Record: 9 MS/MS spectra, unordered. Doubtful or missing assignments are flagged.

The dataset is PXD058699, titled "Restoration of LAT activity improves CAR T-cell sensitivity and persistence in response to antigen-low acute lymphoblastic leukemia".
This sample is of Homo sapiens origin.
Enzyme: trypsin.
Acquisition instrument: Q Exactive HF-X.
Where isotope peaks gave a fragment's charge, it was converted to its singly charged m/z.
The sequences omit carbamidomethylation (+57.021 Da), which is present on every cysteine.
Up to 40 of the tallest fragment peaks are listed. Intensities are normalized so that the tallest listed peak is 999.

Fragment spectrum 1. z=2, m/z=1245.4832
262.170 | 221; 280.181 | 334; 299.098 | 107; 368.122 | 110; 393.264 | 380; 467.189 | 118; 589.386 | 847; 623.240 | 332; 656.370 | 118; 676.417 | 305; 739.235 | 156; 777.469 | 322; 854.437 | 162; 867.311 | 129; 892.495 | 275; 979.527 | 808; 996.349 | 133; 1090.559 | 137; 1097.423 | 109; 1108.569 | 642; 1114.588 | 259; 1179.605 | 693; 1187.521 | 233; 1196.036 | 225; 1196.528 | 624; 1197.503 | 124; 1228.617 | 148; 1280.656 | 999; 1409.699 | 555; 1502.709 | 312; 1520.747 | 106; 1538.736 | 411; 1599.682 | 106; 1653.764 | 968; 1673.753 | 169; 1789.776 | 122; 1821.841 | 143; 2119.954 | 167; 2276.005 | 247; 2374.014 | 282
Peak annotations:
* 280.18 = y2 +EK(+4)
* 393.26 = y3 +L
* 589.39 = y5 +PV
* 676.42 = y6 +S
* 777.47 = y7 +T
* 892.50 = y8 +D
* 979.53 = y9 +S
* 1108.57 = y10 +E
* 1179.61 = y11 +A
* 1280.66 = y12 +T
* 1409.70 = y13 +E
* 1538.74 = y14 +E
* 1653.76 = y15 +D
* 262.17 = y2-H2O
* 1090.56 = y10-H2O
* 1821.84 = y17-H3PO4
* 739.24 = b7-H3PO4
Candidate: SS(ph)SNDS(ph)VDEETAESDTSPVLEK(+4) - very low, 30%; alternatively SSS(ph)NDS(ph)VDEETAESDTSPVLEK(+4) - very low, 30%; alternatively SS(ph)S(ph)NDSVDEETAESDTSPVLEK(+4) - very low, 15%; alternatively S(ph)SSNDS(ph)VDEETAESDTSPVLEK(+4) - very low, 5%
Localization is not certain.
Protein match: Protein SCAF11 (SCAF11, Q99590); Position in protein: 400-421

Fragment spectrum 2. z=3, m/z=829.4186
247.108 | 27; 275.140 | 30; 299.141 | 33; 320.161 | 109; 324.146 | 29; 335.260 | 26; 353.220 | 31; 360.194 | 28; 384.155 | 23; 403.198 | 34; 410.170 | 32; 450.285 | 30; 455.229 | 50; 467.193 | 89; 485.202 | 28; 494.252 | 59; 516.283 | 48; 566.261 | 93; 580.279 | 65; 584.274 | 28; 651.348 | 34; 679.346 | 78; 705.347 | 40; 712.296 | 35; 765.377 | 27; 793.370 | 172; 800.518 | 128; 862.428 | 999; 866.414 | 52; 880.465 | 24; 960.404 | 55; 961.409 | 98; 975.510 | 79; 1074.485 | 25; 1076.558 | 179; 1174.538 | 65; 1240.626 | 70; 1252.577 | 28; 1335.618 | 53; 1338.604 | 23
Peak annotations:
* 335.26 = y3 +ALK(+4)
* 800.52 = y8
* 324.15 = b2 +HW
* 494.25 = b4 +VA
* 705.35 = b7 +PGG
* 1252.58 = b12
* 1335.62 = b13-H3PO4
Candidate: HWVAPGGPYSAET(ph)PGVPSPIAALK(+4) - high, 85%
Chemical formula: C112H165[2H]4N28O34P; Matched intensity: 11%; Protein match: Interferon regulatory factor 2-binding protein 1 (IRF2BP1, Q8IU81); Position in protein: 404-427

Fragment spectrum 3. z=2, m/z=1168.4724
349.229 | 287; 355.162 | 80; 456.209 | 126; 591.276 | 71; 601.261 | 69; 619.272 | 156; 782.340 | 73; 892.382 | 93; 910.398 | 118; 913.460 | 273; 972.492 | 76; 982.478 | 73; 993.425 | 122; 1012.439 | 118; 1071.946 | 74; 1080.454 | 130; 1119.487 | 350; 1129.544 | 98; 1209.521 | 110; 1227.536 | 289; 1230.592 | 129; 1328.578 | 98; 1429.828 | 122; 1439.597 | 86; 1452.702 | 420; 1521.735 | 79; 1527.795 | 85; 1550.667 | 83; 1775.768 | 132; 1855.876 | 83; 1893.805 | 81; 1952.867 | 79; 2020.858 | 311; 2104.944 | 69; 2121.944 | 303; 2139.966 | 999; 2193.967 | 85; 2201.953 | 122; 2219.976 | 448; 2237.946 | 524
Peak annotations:
* 349.23 = y3 +PAR(+6)
* 456.21 = b4
* 619.27 = b5 +Y
* 782.34 = b6 +Y
* 910.40 = b7 +Q
* 913.46 = y9-H3PO4
* 1080.45 = y10-H3PO4
* 1328.58 = y12-H3PO4
* 601.26 = b5-H2O
* 892.38 = b7-H2O
* 993.43 = b8-H2O
* 1227.54 = b10-H3PO4
* 591.28 = a5
* 1119.49 = precursor-H3PO4++
* 355.16 = internal PEQ
Candidate: TPEQYYQTFS(ph)PSSSHS(ph)PAR(+6) - low, 55%; alternatively TPEQYYQTFS(ph)PSSS(ph)HSPAR(+6) - very low, 10%; alternatively TPEQYYQTFS(ph)PSS(ph)SHSPAR(+6) - very low, 10%
Localization is not certain.

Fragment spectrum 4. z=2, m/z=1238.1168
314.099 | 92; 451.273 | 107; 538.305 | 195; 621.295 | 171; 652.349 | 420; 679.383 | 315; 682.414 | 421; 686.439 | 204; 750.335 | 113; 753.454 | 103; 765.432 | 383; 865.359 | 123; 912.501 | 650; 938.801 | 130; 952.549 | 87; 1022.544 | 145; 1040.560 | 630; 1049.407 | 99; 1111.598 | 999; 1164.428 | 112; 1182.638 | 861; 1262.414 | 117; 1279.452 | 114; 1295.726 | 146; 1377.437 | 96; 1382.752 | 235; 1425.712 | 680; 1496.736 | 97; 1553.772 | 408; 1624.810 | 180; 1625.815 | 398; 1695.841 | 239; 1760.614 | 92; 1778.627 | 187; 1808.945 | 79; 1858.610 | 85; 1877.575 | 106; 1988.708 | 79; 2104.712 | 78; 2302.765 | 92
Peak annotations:
* 679.38 = y6
* 1425.71 = y14
* 1496.74 = y15 +A
* 1553.77 = y16 +G
* 1624.81 = y17 +A
* 1695.84 = y18 +A
* 1808.95 = y19 +L
* 682.41 = b7-H3PO4
* 753.45 = b8-H3PO4
* 952.55 = b11-H3PO4
Candidate: LSVSS(ph)LLAAGAPMSSSASVPNLSSR(+6) - low, 40%; alternatively LSVS(ph)SLLAAGAPMSSSASVPNLSSR(+6) - very low, 25%; alternatively LS(ph)VSSLLAAGAPMSSSASVPNLSSR(+6) - very low, 20%
Localization is not certain.
Protein match: E3 ubiquitin-protein ligase HECTD1 (HECTD1, Q9ULT8); Position in protein: 1516-1540

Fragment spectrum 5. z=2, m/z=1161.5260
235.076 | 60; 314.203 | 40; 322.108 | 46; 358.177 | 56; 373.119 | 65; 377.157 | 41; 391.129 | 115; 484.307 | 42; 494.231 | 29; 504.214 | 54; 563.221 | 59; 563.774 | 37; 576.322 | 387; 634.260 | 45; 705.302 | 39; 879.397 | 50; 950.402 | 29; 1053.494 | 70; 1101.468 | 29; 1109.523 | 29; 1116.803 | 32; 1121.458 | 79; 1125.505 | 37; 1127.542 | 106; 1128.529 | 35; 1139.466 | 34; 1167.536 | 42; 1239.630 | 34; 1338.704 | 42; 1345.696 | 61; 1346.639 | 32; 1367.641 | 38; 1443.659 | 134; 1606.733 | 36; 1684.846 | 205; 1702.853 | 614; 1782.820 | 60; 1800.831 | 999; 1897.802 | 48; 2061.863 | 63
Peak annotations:
* 576.32 = y6
* 1443.66 = y15
* 1606.73 = y16 +Y
* 1800.83 = y18 +PP
* 235.08 = b2 +SM(ox)
* 322.11 = b3 +S
* 879.40 = b8
* 1345.70 = y15-H3PO4
* 1702.85 = y18-H3PO4
* 1782.82 = y18-H2O
* 391.13 = b4-H2O
* 504.21 = b5-H2O
* 358.18 = internal PPY
Candidate: SM(ox)SSIPPYPASSLASSS(ph)PPGSGR(+6) - low, 60%; alternatively SM(ox)SSIPPYPASSLAS(ph)SSPPGSGR(+6) - very low, 20%; alternatively SM(ox)SSIPPYPASSLASS(ph)SPPGSGR(+6) - very low, 10%
Localization is not certain.
Protein match: Liprin-alpha-1 (PPFIA1, Q13136); Position in protein: 677-699

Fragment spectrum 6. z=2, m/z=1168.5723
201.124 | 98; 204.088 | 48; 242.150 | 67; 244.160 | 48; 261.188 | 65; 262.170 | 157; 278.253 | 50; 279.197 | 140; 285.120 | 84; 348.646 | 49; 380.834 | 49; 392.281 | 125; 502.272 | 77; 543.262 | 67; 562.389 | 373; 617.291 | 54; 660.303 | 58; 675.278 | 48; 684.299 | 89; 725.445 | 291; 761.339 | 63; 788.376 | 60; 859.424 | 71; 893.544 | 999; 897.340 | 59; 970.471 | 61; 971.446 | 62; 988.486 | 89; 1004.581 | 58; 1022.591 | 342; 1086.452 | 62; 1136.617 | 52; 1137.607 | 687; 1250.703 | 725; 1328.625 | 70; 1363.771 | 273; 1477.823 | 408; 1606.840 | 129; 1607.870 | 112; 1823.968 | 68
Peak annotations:
* 279.20 = y2 +QK(+4)
* 392.28 = y3 +I
* 562.39 = y5 +GL
* 725.45 = y6 +Y
* 893.54 = y8 +PA
* 1022.59 = y9 +E
* 1137.61 = y10 +D
* 1250.70 = y11 +L
* 1363.77 = y12 +L
* 1477.82 = y13 +N
* 1606.84 = y14 +E
* 201.12 = b2 +SL
* 1086.45 = b9
* 261.19 = y2-H2O
* 262.17 = y2-NH3
* 1004.58 = y9-H2O
* 761.34 = b7-H3PO4
* 988.49 = b9-H3PO4
* 242.15 = internal IQ
Candidate: SLSQS(ph)FENLLDEPAYGLIQK(+4) - low, 50%; alternatively SLS(ph)QSFENLLDEPAYGLIQK(+4) - low, 45%
Localization is not certain.

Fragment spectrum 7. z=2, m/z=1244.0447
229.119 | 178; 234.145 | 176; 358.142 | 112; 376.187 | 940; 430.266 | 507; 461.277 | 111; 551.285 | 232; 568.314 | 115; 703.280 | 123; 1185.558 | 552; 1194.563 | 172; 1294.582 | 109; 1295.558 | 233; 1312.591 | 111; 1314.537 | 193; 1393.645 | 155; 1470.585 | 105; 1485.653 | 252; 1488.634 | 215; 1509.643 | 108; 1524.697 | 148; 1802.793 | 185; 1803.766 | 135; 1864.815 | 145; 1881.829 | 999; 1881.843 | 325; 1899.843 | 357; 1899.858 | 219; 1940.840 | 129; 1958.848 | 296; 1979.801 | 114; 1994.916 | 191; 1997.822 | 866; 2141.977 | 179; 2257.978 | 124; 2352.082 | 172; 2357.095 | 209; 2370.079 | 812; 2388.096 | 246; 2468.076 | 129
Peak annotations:
* 234.15 = y2 +SK
* 430.27 = y4 +PV
* 1295.56 = y11
* 1509.64 = y13 +VD
* 1997.82 = y17
* 2257.98 = y19 +FL
* 229.12 = b2 +LD
* 376.19 = b3 +F
* 1488.63 = b12
* 1802.79 = b15 +SLN
* 1312.59 = y12-H3PO4
* 1899.84 = y17-H3PO4
* 1979.80 = y17-H2O
* 568.31 = b5-H2O
* 1958.85 = b17-H3PO4
* 1194.56 = precursor-H3PO4++
* 358.14 = internal PEM
* 703.28 = internal PEMMVD
Candidate: LDFLPEMMVDHCSLNSS(ph)PVSK with an M+1 precursor - high, 95%
Chemical formula: C103H165N26O37PS3; Matched intensity: 46%; Protein match: Isoform 4 of CUGBP Elav-like family member 1 (CELF1, Q92879-4); Position in protein: 6-26

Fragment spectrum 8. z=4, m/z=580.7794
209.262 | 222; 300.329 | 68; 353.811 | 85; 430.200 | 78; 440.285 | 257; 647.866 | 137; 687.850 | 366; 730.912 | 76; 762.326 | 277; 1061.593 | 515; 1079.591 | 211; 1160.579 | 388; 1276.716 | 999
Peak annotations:
* 440.29 = y8++
* 687.85 = y13++
* 762.33 = b7
* 430.20 = b8++ +P
* 1276.72 = y13-H3PO4
* 730.91 = y15-H3PO4++
Candidate: GTHHSQNPSPGSSS(ph)PR(+6)PSVVGR(+6) - very low, 30%; alternatively GTHHSQNPS(ph)PGSSSPR(+6)PSVVGR(+6) - very low, 15%; alternatively GTHHSQNPSPGS(ph)SSPR(+6)PSVVGR(+6) - very low, 5%
Localization is not certain.

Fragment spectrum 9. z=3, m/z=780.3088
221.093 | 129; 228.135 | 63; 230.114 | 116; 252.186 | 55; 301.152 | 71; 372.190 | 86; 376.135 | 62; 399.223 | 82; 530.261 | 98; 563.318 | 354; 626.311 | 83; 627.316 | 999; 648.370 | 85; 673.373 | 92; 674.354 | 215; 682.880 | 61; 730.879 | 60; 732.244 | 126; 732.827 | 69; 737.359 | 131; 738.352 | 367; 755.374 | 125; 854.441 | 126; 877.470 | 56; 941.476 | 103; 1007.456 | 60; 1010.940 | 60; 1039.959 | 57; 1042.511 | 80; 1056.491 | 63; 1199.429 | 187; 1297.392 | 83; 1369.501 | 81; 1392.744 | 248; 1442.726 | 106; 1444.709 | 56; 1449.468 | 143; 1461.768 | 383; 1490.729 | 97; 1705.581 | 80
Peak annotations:
* 252.19 = y2 +TK(+4)
* 399.22 = y3 +M(ox)
* 530.26 = y4 +M
* 627.32 = y5 +P
* 755.37 = y6 +Q
* 854.44 = y7 +V
* 941.48 = y8 +S
* 1042.51 = y9 +T
* 221.09 = b2 +YG
* 1297.39 = b12
* 563.32 = y5-CH4SO
* 737.36 = y6-H2O
* 738.35 = y6-NH3
* 1010.94 = y19-H3PO4++
* 1199.43 = b12-H3PO4
* 228.14 = internal VQ
* 376.14 = internal PMM(ox)
Candidate: YGGDSDHPS(ph)DGETSVQPMM(ox)TK(+4) - low, 55%; alternatively YGGDS(ph)DHPSDGETSVQPMM(ox)TK(+4) - very low, 35%; alternatively YGGDSDHPS(ph)DGETSVQPM(ox)MTK(+4) - very low, 5%
Localization is not certain.
Protein match: Microprocessor complex subunit DGCR8 (DGCR8, Q8WYQ5); Position in protein: 267-287